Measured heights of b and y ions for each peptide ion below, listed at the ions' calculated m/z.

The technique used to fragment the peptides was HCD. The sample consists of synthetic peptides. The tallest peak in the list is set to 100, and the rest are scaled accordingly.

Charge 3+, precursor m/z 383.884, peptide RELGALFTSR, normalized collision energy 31
175.12 20 y1
228.63 1 b4++
255.64 3 y4++
262.15 17 y2
286.15 6 b2
363.20 67 y3
399.24 4 b3
456.26 43 b4
510.27 87 y4
527.29 100 b5
623.35 9 y5
640.38 32 b6
787.45 1 b7

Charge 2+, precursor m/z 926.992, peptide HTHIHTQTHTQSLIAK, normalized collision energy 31
218.15 22 y2
239.11 52 b2
331.23 32 y3
376.17 22 b3
444.32 20 y4
489.26 55 b4
531.35 27 y5
626.32 30 b5
659.41 15 y6
661.82 29 b11++
682.87 15 y12++
705.34 77 b12++
760.46 20 y7
761.88 85 b13++
807.94 72 y14++
818.42 68 b14++
853.94 47 b15++
855.42 23 b7
858.46 25 y15++
897.52 28 y8
1093.53 16 b9
1227.67 47 y11
1364.73 100 y12
1477.81 33 y13
1522.75 16 b13
1614.87 31 y14

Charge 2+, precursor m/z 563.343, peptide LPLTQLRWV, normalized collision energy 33
118.09 1 y1
211.14 37 b2
304.17 2 y2
324.23 4 b3
401.73 1 y6++
411.76 1 b7++
425.28 3 b4
460.27 8 y3
504.80 1 b8++
506.80 55 y8++
553.33 2 b5
573.35 16 y4
701.41 26 y5
802.46 100 y6
822.52 3 b7
915.54 70 y7
1012.59 31 y8

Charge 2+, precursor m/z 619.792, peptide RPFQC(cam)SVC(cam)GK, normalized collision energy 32
147.11 51 y1
204.13 79 y2
254.16 4 b2
345.16 8 b5++
364.16 100 y3
388.68 8 b6++
463.23 6 y4
529.29 12 b4
541.74 6 y9++
550.27 9 y5
689.32 13 b5
710.30 10 y6
776.35 31 b6
875.42 83 b7
985.42 5 y8
1035.45 40 b8
1082.48 11 y9
1092.47 34 b9

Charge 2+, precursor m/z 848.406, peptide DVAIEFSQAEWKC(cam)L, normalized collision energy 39
132.10 2 y1
215.10 100 b2
286.14 89 b3
292.13 30 y2
399.22 9 b4
420.23 27 y3
528.27 3 b5
606.31 8 y4
735.35 3 y5
806.39 2 y6
1021.48 2 y8
1297.59 1 y10

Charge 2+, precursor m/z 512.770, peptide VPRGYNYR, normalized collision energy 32
175.12 100 y1
197.13 10 b2
344.18 10 b6++
353.23 22 b3
414.71 37 y6++
452.23 55 y3
463.24 82 y7++
573.31 10 b5
615.29 6 y4
672.31 82 y5
687.36 54 b6
850.42 39 b7